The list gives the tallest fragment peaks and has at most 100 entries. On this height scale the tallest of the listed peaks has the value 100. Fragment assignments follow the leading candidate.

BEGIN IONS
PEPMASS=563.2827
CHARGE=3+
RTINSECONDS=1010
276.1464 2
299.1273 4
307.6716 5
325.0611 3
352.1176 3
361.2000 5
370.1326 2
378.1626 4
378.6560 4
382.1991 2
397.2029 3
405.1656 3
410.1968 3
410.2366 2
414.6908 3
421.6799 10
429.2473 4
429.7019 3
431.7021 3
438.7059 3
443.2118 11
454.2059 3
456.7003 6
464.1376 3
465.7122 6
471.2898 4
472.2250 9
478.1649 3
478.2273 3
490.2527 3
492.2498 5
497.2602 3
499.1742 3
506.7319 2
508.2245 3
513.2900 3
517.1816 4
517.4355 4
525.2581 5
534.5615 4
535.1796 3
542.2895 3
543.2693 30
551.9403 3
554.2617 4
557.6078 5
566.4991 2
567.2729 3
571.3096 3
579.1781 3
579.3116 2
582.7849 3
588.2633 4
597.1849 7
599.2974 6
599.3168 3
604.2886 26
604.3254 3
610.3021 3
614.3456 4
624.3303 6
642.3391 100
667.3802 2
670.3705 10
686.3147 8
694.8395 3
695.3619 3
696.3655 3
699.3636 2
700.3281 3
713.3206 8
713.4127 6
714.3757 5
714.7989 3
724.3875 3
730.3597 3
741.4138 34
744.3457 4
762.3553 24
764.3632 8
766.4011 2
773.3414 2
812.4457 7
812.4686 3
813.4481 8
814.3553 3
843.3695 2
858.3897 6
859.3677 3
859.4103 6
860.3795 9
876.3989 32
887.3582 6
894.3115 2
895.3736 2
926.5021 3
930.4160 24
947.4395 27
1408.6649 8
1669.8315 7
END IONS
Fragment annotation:
* 361.2000 = y3 +DVK
* 490.2527 = y4 +E
* 604.2886 = y5 +N
* 762.3553 = y7 +GT
* 876.3989 = y8 +N
* 438.7059 = y8^2
* 947.4395 = y9 +A
* 543.2693 = b5
* 642.3391 = b6 +V
* 741.4138 = b7 +V
* 812.4457 = b8 +A
* 926.5021 = b9 +N
* 492.2498 = b10^2 +G
* 744.3457 = y7-H2O
* 858.3897 = y8-H2O
* 859.3677 = y8-NH3
* 429.7019 = y8-H2O^2
* 930.4160 = y9-NH3
* 465.7122 = y9-NH3^2
* 686.3147 = y13-H2O^2
* 410.2366 = b4-H2O
* 525.2581 = b5-H2O
* 624.3303 = b6-H2O
* 724.3875 = b7-NH3
* 713.3206 = b14-NH3^2
* 614.3456 = a6
* 713.4127 = a7
* 557.6078 = parent-NH3^3
* 443.2118 = internal-VEDV
Possible sequences:
1) AKVEDVVANGTNEDVK (0.90)
Monoisotopic mass: 1686.8424 Da
Error: -9.6 ppm
Matched intensity: 59%
Bond coverage: 9 of 15
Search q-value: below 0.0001
Measured neutral mass: 1686.826 Da
Residues the ladder does not order: A1-D5, D14-K16

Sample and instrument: Protein digestion was performed with trypsin.